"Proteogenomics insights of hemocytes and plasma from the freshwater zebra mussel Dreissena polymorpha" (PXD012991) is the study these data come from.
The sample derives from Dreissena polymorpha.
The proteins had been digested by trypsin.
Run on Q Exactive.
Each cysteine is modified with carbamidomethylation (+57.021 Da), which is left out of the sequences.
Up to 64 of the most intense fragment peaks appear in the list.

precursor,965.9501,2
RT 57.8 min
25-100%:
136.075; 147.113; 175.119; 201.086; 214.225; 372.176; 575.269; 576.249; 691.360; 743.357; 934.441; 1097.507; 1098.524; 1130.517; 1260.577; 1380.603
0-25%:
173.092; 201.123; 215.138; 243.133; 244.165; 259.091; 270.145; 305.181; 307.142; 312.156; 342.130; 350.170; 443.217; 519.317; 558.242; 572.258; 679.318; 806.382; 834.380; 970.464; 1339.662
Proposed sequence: AEIEEVYYQDGDTLSAK - 99%
Modified residues: none; Elemental formula: C84H127N19O33; Error: +0.7 ppm; Matched intensity: 49%; Cleavages seen: 11 of 16; Neutral mass: 1929.886 Da; Residues whose order the peaks leave open: A1-E2, I3-E4, G11-D12, T13-L14, S15-A16
Peak annotations:
| m/z | ion |
|---|---|
| 147.113 | y1+ |
| 305.181 | y3+ |
| 519.317 | y5+ |
| 691.360 | y7+ |
| 806.382 | y8+ |
| 934.441 | y9+ |
| 1097.507 | y10+ |
| 1260.577 | y11+ |
| 201.086 | b2+ |
| 443.217 | b4+ |
| 572.258 | b5+ |
| 834.380 | b7+ |
| 201.123 | y2-NH3+ |
| 173.092 | a2+ |
| 215.138 | internal TL |
| 243.133 | internal EI |
| 259.091 | internal EE |
| 372.176 | internal EIE |
| 136.075 | imm(Y) |